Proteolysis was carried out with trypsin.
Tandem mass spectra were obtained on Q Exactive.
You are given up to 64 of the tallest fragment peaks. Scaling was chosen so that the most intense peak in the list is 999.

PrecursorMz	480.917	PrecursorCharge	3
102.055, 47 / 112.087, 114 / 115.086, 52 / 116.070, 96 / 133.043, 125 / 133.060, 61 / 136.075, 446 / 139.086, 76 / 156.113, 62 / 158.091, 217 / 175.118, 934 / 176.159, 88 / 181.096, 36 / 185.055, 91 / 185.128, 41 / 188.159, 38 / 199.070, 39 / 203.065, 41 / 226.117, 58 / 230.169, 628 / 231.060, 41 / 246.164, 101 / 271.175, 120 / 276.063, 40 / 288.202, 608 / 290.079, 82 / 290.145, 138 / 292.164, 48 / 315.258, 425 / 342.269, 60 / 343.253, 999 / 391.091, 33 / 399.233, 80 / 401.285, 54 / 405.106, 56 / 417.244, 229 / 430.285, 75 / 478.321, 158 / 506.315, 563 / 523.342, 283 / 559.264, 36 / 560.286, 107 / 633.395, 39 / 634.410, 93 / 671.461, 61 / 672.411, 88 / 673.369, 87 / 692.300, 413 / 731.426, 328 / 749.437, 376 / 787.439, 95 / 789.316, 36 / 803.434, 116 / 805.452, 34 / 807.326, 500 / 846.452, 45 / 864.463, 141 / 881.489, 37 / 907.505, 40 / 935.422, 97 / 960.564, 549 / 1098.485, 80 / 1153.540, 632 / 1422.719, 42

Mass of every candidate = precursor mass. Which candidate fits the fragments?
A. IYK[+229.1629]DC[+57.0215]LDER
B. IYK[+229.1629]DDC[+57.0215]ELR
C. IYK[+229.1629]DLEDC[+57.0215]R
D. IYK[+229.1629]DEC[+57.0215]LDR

IYK[+229.1629]DDC[+57.0215]ELR, listed as B.

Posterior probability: 0.99
Ion assignments: 102.055 -> immonium E | 112.087 -> immonium R-NH3 | 133.043 -> immonium C(cam) | 136.075 -> immonium Y | 158.091 -> y1-NH3 | 175.118 -> y1 | 203.065 -> int. DD-CO | 230.169 -> intact tag | 231.060 -> int. DD | 271.175 -> y2-NH3 | 276.063 -> int. DC[+57.0215] | 288.202 -> y2 | 290.079 -> int. C[+57.0215]E | 391.091 -> int. DDC[+57.0215] | 399.233 -> y3-H2O | 405.106 -> int. DC[+57.0215]E | 417.244 -> y3 | 559.264 -> y4-H2O | 634.410 -> b3 | 692.300 -> y5 | 731.426 -> b4-H2O | 749.437 -> b4 | 789.316 -> y6-H2O | 807.326 -> y6 | 846.452 -> b5-H2O | 864.463 -> b5 | 1153.540 -> b7